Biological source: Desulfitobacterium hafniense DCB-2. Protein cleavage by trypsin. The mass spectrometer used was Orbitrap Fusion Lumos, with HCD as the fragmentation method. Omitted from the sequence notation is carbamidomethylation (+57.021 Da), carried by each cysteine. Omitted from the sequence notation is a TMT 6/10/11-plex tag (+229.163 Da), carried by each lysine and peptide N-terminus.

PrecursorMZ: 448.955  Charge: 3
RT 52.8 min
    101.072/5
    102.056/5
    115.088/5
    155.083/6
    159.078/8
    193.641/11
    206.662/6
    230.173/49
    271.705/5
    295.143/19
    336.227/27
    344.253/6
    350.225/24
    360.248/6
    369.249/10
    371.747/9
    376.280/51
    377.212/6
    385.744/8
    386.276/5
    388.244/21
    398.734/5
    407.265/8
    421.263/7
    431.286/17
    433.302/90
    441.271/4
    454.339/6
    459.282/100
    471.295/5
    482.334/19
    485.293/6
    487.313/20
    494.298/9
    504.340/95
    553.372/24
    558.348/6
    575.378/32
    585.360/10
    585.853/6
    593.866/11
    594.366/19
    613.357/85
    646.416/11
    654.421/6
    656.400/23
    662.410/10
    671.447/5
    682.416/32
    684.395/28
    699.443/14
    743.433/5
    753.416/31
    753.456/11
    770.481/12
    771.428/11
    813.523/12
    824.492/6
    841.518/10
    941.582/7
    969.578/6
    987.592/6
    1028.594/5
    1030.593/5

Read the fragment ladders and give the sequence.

The precursor at m/z 448.955 with charge 3+ has a neutral mass of 1343.843 Da.

y ladder, starting at 19.018 for water plus a proton, read from the C-terminus:
y1 376.280: +357.262 = K(+229.16)
y2 504.340: +128.060 = Q
y3 575.378: +71.038 = A
y4 646.416: +71.038 = A
What remains between the final y ion and the whole peptide (MH+)? 698.43 = a gap that this step does not resolve

From a start of one proton (1.007), the b ions read from the N-terminal end:
b1 386.276: +385.269 = R with the terminal +229.16
b 699.443: +313.167 = a gap that this step does not resolve
b 770.481: +71.038 = A
b 841.518: +71.037 = A
b 969.578: +128.060 = Q
Final b -> MH+ less water: 357.26 = K(+229.16)

That gives R<313.167>AAQK; these steps do not settle the rest.

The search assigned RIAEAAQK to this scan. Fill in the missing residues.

- IAE: calculated 313.164, observed 313.167
Whole peptide: calculated 1343.829 Da, measured 1343.843.

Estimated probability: 0.99
Fragment assignments:
376.280: y1 +K
504.340: y2 +Q
575.378: y3 +A
646.416: y4 +A
386.276: b1 +R
193.641: b1²⁺
699.443: b4 +IAE
350.225: b4²⁺
770.481: b5 +A
385.744: b5²⁺
841.518: b6 +A
421.263: b6²⁺
969.578: b7 +Q
485.293: b7²⁺
487.313: y2-NH3
558.348: y3-NH3
482.334: b2-NH3
553.372: b3-NH3
682.416: b4-NH3
753.456: b5-NH3
824.492: b6-NH3
671.447: a4
813.523: a6
941.582: a7
101.072: immonium Q
102.056: immonium E
230.173: intact tag